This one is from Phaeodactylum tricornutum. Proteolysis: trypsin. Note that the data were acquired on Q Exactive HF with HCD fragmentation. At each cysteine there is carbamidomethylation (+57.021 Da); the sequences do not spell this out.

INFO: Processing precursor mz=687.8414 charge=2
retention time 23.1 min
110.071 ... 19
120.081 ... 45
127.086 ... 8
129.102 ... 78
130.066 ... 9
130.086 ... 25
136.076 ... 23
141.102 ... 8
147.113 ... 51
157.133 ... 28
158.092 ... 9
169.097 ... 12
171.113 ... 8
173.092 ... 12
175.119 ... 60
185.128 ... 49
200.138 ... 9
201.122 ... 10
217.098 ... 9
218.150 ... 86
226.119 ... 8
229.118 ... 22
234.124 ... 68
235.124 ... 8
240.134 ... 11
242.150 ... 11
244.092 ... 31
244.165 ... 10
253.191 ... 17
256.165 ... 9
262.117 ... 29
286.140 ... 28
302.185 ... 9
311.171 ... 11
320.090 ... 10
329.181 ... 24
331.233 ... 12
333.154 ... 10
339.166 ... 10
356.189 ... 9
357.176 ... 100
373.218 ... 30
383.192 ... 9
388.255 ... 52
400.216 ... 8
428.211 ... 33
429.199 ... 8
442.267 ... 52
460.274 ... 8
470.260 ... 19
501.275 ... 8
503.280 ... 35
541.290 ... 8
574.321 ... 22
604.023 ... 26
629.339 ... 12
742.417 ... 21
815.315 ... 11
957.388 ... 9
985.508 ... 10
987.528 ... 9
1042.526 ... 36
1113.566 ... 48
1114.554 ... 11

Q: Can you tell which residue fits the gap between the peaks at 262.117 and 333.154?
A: A residue mass of 71.037, that of alanine (A), matches the observed gap of 71.037.

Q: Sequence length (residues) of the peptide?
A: Residue count: 12.

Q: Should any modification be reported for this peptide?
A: No, nothing to report.

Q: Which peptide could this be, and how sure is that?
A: NFAGNEIQQPTR (0.99)

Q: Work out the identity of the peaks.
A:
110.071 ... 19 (?)
120.081 ... 45 (imm. F)
127.086 ... 8 (?)
129.102 ... 78 (?)
130.066 ... 9 (?)
130.086 ... 25 (?)
136.076 ... 23 (?)
141.102 ... 8 (?)
147.113 ... 51 (?)
157.133 ... 28 (?)
158.092 ... 9 (y(1)-NH3)
169.097 ... 12 (?)
171.113 ... 8 (?)
173.092 ... 12 (?)
175.119 ... 60 (y(1))
185.128 ... 49 (?)
200.138 ... 9 (?)
201.122 ... 10 (?)
217.098 ... 9 (?)
218.150 ... 86 (?)
226.119 ... 8 (?)
229.118 ... 22 (?)
234.124 ... 68 (a(2))
235.124 ... 8 (?)
240.134 ... 11 (?)
242.150 ... 11 (?)
244.092 ... 31 (?)
244.165 ... 10 (?)
253.191 ... 17 (?)
256.165 ... 9 (?)
262.117 ... 29 (b(2))
286.140 ... 28 (?)
302.185 ... 9 (?)
311.171 ... 11 (?)
320.090 ... 10 (?)
329.181 ... 24 (?)
331.233 ... 12 (?)
333.154 ... 10 (b(3))
339.166 ... 10 (internal NEI-H2O)
356.189 ... 9 (y(3)-NH3)
357.176 ... 100 (internal NEI)
373.218 ... 30 (y(3))
383.192 ... 9 (?)
388.255 ... 52 (?)
400.216 ... 8 (?)
428.211 ... 33 (?)
429.199 ... 8 (?)
442.267 ... 52 (?)
460.274 ... 8 (?)
470.260 ... 19 (?)
501.275 ... 8 (y(4))
503.280 ... 35 (?)
541.290 ... 8 (?)
574.321 ... 22 (?)
604.023 ... 26 (?)
629.339 ... 12 (y(5))
742.417 ... 21 (y(6))
815.315 ... 11 (?)
957.388 ... 9 (?)
985.508 ... 10 (y(8))
987.528 ... 9 (?)
1042.526 ... 36 (y(9))
1113.566 ... 48 (y(10))
1114.554 ... 11 (?)